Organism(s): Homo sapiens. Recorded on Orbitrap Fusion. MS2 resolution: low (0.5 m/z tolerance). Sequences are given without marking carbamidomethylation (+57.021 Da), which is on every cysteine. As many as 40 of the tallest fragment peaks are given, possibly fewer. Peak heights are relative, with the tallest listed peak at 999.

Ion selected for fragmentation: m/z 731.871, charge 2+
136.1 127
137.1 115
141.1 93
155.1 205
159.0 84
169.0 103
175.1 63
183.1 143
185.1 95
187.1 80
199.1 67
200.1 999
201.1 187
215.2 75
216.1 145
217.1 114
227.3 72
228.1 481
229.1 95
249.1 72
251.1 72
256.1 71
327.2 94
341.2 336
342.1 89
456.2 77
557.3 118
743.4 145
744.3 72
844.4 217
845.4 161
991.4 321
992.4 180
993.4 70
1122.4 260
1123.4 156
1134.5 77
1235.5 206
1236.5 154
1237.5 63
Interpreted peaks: {"155.1": "y1 +K(+8.01)", "256.1": "y2 +T", "327.2": "y3 +A", "456.2": "y4 +E", "557.3": "y5 +T", "743.4": "y7 +GE", "844.4": "y8 +T", "991.4": "y9 +F", "1122.4": "y10 +M", "1235.5": "y11 +L", "228.1": "b2 +NI", "341.2": "b3 +L", "200.1": "a2", "744.3": "y7 M+1", "992.4": "y9 M+1", "1123.4": "y10 M+1", "1236.5": "y11 M+1"}
Rank 1: NILMFTGETEATK(+8.01) (high)
Mods: a heavy SILAC label on K13 | Explained intensity: 64% | Source protein: RNA polymerase-associated protein CTR9 homolog (CTR9, Q6PD62) | Observed mass: 1461.727 Da | Residues the ladder does not order: N1-I2, G7-E8